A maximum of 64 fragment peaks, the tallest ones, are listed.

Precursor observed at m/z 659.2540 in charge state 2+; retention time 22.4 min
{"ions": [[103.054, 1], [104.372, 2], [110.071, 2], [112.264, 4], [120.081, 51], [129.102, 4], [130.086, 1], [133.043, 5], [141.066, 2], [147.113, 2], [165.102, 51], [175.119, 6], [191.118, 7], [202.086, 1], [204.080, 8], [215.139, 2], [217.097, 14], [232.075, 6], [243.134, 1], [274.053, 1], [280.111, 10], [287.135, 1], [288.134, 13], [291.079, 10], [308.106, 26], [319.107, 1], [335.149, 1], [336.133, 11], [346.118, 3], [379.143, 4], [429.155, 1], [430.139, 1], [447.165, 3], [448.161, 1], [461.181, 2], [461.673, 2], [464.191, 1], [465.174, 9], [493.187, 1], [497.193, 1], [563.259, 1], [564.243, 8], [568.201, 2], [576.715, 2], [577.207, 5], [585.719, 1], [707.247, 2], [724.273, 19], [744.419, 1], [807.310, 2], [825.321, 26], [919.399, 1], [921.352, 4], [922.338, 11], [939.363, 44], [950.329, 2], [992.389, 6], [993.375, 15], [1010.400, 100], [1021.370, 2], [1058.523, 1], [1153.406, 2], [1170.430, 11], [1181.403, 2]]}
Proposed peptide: no peptide assigned

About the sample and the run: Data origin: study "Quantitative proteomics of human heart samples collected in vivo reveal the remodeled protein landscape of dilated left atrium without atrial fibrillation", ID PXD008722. Sample organism: Homo sapiens. Peptides were produced with trypsin as the protease. MS2 spectra: HCD, acquired on Q Exactive.